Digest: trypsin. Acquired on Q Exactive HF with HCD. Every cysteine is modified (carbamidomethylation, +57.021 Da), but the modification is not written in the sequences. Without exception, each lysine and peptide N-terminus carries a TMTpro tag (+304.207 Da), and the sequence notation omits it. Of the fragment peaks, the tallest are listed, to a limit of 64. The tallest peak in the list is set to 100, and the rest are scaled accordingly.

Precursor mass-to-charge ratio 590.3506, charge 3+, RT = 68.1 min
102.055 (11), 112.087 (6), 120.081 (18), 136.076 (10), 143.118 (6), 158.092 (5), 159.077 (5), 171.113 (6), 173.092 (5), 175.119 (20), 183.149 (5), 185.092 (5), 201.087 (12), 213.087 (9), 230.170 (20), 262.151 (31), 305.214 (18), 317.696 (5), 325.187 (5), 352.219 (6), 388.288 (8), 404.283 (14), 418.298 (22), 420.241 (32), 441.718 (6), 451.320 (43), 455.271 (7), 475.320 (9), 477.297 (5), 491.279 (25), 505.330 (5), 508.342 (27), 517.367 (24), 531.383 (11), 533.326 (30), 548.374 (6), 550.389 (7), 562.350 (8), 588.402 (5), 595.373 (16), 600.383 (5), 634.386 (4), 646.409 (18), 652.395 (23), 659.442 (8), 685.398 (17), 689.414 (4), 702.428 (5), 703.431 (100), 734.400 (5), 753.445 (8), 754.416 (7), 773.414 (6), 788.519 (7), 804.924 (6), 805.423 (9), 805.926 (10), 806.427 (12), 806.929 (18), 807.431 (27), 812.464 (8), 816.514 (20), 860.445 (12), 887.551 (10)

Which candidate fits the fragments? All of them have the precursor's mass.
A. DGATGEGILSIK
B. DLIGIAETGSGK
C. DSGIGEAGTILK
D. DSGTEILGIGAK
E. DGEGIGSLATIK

The answer is B. Matching b and y ions: 2 for A, 11 for B, 3 for C, 2 for D and 2 for E.

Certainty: 99%
Peak assignments:
- b(4), 703.431
- y(1), 451.320
- b(1), 420.241
- b(2), 533.326
- y(2), 508.342
- y(4), 652.395
- b(5), 816.514
- intact tag, 305.214
- b(3), 646.409
- y(3), 595.373
- Imm-E, 102.055
- b(6), 887.551
- y(5), 753.445
- a(5), 788.519
- y(4)-H2O 2+, 317.696
- a(2), 505.330
- y(4)-H2O, 634.386